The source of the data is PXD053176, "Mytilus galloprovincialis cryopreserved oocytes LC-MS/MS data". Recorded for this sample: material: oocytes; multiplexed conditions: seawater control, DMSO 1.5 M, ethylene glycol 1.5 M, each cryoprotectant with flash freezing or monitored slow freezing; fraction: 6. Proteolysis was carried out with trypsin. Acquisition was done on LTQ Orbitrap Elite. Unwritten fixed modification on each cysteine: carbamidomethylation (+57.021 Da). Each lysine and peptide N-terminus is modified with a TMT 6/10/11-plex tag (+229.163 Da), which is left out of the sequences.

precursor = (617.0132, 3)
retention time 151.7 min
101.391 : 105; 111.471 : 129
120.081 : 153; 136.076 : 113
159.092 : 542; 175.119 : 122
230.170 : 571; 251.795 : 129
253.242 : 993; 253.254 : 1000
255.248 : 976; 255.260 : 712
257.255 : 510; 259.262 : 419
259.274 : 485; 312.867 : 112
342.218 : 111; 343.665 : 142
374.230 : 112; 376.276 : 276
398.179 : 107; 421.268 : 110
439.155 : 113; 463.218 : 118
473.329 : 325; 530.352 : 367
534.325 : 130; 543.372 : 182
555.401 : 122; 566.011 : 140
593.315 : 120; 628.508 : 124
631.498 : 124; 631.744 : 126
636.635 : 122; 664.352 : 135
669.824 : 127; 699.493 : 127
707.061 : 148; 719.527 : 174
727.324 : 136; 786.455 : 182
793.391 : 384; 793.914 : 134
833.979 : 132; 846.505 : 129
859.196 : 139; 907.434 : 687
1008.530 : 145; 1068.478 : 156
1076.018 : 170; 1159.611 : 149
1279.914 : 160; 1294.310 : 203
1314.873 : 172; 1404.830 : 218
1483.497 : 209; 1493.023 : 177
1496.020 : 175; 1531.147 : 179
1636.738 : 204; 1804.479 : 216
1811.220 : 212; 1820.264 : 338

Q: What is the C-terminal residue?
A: That is lysine (K).

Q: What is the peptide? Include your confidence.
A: FSEAENLWIGPK, high

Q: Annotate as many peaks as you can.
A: 120.081: immonium F; 159.092: immonium W; 230.170: tag ion; 376.276: y1; 473.329: y2; 530.352: y3; 593.315: b3; 664.352: b4; 793.391: b5; 907.434: b6

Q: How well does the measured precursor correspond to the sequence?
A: With a calculated m/z of 617.0135, the error comes to -0.5 ppm.